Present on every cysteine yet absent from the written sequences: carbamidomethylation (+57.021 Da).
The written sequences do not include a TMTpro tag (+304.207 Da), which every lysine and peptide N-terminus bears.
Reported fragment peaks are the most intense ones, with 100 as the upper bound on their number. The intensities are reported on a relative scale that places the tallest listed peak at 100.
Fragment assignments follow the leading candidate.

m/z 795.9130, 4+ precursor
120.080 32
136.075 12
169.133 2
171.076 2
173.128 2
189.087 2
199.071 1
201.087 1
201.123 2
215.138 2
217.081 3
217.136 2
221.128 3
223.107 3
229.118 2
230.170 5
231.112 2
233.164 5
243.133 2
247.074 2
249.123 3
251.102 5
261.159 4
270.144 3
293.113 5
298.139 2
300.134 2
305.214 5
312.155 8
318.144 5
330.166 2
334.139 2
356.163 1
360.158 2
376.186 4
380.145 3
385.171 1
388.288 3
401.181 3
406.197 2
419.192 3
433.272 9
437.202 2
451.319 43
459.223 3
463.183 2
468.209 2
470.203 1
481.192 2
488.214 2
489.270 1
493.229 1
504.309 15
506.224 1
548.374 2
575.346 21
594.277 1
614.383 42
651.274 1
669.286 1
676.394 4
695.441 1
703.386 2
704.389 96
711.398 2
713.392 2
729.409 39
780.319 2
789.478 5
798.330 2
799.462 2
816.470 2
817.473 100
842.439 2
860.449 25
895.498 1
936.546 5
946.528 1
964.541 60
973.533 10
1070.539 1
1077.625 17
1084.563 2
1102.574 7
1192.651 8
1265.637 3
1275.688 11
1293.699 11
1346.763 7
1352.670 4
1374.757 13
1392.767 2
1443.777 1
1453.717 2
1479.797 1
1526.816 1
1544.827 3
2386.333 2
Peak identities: b5 at 817.47, b4 at 704.39, b6 at 964.54, y1 at 451.32, y2 at 614.38, y3 at 729.41, imm F at 120.08, y4 at 860.45, b3 at 575.35, b7 at 1077.63, b2 at 504.31, b10-H2O at 1374.76, imm Y at 136.08, b9-H2O at 1275.69, b9 at 1293.70, y5 at 973.53, b1 at 433.27, b8 at 1192.65, int LDT-H2O at 312.16, y6 at 1102.57, int LF-CO at 233.16, a5 at 789.48, int YE at 293.11, a6 at 936.55, int SY at 251.10, intact tag at 305.21, int LF at 261.16, a4 at 676.39, int FLD at 376.19, y8 at 1352.67, y7 at 1265.64, int SY-CO at 223.11, int SYE at 380.15, int TF at 249.12, int DT at 217.08, int TF-CO at 221.13, y9 at 1453.72, y3-H2O at 711.40, b10 at 1392.77, b5-H2O at 799.46, int LDT at 330.17, int MD at 247.07, int TSYE at 481.19, int ST-H2O at 171.08, int TV-CO at 173.13, int TV at 201.12, int ST at 189.09, int LD at 229.12, int EL at 243.13, int EL-CO at 215.14, int TF-H2O at 231.11, y6-H2O at 1084.56, int STFT at 437.20, int YEL at 406.20, int LMD at 360.16, y4-H2O at 842.44, b11 at 1479.80, int AE at 201.09, int DT-H2O at 199.07, b6-H2O at 946.53, int LFLD at 489.27, int SYEL at 493.23
Candidate peptides:
* QAAELFLDTVSTFTSYELMDYK (firm)
Chemical formula: C133[13C]14H224N26[15N]4O45S
Explained intensity: 90%
From protein: 26S proteasome non-ATPase regulatory subunit 6 (Psmd6, Q99JI4)
Species: Mus musculus
Measured neutral mass: 3179.623 Da

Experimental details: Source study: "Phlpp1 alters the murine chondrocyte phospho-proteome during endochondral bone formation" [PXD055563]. The analysed material came from Mus musculus. Conditions of this sample: material: chondrocytes; extract: total protein (unenriched); fraction: 01. The proteins underwent trypsin digestion. Acquisition was done on Orbitrap Fusion Lumos.